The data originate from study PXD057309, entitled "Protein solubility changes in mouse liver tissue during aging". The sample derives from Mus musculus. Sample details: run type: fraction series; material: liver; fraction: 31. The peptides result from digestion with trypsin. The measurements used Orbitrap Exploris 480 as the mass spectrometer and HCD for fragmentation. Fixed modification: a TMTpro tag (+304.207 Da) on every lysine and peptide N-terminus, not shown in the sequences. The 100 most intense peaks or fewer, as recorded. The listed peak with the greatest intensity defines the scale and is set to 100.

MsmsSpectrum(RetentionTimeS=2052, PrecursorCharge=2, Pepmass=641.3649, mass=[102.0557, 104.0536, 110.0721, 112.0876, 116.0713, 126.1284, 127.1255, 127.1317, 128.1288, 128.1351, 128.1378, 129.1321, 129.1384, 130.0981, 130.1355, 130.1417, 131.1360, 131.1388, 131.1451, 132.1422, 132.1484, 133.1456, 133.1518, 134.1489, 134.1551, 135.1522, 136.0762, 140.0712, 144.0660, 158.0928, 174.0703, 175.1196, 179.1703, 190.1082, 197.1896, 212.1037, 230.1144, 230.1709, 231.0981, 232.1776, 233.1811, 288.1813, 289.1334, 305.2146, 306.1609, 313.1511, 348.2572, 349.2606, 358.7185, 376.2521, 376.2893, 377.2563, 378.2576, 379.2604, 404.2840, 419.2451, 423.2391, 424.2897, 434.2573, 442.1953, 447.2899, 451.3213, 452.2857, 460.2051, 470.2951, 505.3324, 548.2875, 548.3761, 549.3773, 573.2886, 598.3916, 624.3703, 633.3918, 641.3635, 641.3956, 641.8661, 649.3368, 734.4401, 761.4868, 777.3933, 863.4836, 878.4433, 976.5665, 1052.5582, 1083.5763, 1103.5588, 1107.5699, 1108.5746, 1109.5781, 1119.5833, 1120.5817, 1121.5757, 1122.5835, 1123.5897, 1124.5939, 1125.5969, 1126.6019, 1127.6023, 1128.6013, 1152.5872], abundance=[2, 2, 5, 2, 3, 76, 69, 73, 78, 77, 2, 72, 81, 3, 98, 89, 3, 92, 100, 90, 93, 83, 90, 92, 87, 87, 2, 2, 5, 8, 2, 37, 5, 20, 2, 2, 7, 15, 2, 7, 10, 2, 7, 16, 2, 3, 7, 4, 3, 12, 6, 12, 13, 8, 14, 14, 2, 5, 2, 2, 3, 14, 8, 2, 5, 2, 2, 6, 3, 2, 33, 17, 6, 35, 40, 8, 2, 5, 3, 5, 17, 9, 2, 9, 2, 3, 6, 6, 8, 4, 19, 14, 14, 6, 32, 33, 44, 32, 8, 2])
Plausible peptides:
1. VTQTELMR	99%
Mods: only the fixed ones
Mass error: +5.4 ppm
Intensity explained: 76%
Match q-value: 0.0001
Protein: A-kinase anchor protein 9 (Akap9, Q70FJ1)
Position in protein: 1833-1840
Order not shown by the fragments: none
Peaks accounted for:
* 175.1196 = y1
* 306.1609 = y2
* 419.2451 = y3
* 548.2875 = y4
* 649.3368 = y5
* 777.3933 = y6
* 878.4433 = y7
* 404.2840 = b1
* 505.3324 = b2
* 633.3918 = b3
* 734.4401 = b4
* 863.4836 = b5
* 976.5665 = b6
* 158.0928 = y1-NH3
* 289.1334 = y2-NH3
* 376.2893 = a1
* 641.3635 = parent++
* 460.2051 = int. TQTE
* 102.0557 = immonium E
* 104.0536 = immonium M
* 112.0876 = immonium R-NH3
* 305.2146 = intact tag
* 126.1284 = reporter
* 127.1255 = reporter
* 127.1317 = reporter
* 128.1288 = reporter
* 128.1351 = reporter
* 128.1378 = reporter
* 129.1321 = reporter
* 129.1384 = reporter
* 130.1355 = reporter
* 130.1417 = reporter
* 131.1360 = reporter
* 131.1388 = reporter
* 131.1451 = reporter
* 132.1422 = reporter
* 132.1484 = reporter
* 133.1456 = reporter
* 133.1518 = reporter
* 134.1489 = reporter
* 134.1551 = reporter
* 135.1522 = reporter
* 641.8661 = parent++ 13C